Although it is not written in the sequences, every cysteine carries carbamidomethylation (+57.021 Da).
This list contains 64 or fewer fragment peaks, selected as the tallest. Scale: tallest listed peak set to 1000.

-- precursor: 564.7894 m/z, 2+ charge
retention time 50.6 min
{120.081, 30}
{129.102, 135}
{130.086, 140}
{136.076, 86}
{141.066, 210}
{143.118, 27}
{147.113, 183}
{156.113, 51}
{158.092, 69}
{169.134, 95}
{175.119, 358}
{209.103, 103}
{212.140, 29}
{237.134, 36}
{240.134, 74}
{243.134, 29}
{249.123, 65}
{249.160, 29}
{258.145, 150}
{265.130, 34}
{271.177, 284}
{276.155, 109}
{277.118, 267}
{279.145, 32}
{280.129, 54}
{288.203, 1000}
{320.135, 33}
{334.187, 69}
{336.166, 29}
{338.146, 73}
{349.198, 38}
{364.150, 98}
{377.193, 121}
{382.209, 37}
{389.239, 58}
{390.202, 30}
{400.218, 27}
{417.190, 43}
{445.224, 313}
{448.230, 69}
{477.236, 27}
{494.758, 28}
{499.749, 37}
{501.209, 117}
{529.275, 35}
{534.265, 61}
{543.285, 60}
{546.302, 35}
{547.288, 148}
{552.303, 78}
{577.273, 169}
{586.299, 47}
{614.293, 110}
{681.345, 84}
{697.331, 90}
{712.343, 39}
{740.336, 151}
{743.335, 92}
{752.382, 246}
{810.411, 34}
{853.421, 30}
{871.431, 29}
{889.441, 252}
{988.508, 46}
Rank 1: (carb)-PVHAEYLEK
ID confidence: 99%
Chemical formula: C51H77N13O16
Calculated monoisotopic mass: 1127.5611 Da
Precursor mass error: +2.8 ppm
Intensity explained: 48%
Cleavages seen: 8 of 8
Observed mass: 1127.564 Da
Order not shown by the fragments: none
Annotated peaks: 147.113 (y1); 276.155 (y2); 389.239 (y3); 552.303 (y4); 681.345 (y5); 752.382 (y6); 889.441 (y7); 445.224 (y7 2+); 988.508 (y8); 494.758 (y8 2+); 141.066 (b1); 240.134 (b2); 377.193 (b3); 448.230 (b4); 577.273 (b5); 740.336 (b6); 853.421 (b7); 129.102 (y1-H2O); 130.086 (y1-NH3); 258.145 (y2-H2O); 871.431 (y7-H2O); 212.140 (a2); 349.198 (a3); 712.343 (a6); 320.135 (int HAE-H2O); 338.146 (int HAE); 364.150 (int AEY); 477.236 (int AEYL); 501.209 (int HAEY); 136.076 (Imm-Y)

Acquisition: Sample origin: Homo sapiens. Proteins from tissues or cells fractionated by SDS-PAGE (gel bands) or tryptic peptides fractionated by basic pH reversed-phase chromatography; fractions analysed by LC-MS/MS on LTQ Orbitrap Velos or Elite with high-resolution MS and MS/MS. Sample details: clinical group: histologically normal; time: fetal; material: brain; extract: basic reversed-phase peptide fractionation; method: basic reversed-phase fractionation, LTQ Orbitrap Elite; fraction: 24. Digest: trypsin. MS/MS fragmentation: HCD.